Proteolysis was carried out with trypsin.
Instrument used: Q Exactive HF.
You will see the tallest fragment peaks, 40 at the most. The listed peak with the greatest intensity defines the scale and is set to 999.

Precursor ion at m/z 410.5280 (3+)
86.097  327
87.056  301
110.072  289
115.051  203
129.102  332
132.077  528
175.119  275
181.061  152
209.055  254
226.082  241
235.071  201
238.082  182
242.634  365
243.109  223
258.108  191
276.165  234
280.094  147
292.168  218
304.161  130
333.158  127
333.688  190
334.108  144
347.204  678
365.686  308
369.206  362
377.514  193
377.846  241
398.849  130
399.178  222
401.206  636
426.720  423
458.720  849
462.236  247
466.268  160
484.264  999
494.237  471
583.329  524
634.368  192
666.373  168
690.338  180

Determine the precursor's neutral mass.
1228.562 Da, obtained as 3 × (m/z − 1.00728).

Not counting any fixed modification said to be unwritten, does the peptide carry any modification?
Yes. Mods: oxidation on M6.

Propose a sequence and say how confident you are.
NQADAM(ox)VHATR
Match probability: 0.99
Alternative assignments: nothing close

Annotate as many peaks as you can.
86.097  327 ?
87.056  301 a1
110.072  289 imm. H
115.051  203 ?
129.102  332 ?
132.077  528 ?
175.119  275 y1
181.061  152 ?
209.055  254 ?
226.082  241 b2-NH3
235.071  201 ?
238.082  182 ?
242.634  365 y4^2
243.109  223 b2
258.108  191 internal ADA
276.165  234 y2
280.094  147 ?
292.168  218 y5^2
304.161  130 ?
333.158  127 ?
333.688  190 y6-CH4SO^2
334.108  144 internal DAM(ox)
347.204  678 y3
365.686  308 y6^2
369.206  362 y7-CH4SO^2
377.514  193 ?
377.846  241 ?
398.849  130 ?
399.178  222 ?
401.206  636 y7^2
426.720  423 y8-CH4SO^2
458.720  849 y8^2
462.236  247 y9-CH4SO^2
466.268  160 ?
484.264  999 y4
494.237  471 y9^2
583.329  524 y5
634.368  192 ?
666.373  168 ?
690.338  180 ?

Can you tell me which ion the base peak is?
That's y4 at m/z 484.264, in other words the last 4 residues (HATR), charge 1+.

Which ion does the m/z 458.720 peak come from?
The signal at m/z 458.720 is annotated y8^2: the last 8 residues (DAMVHATR), charge 2+.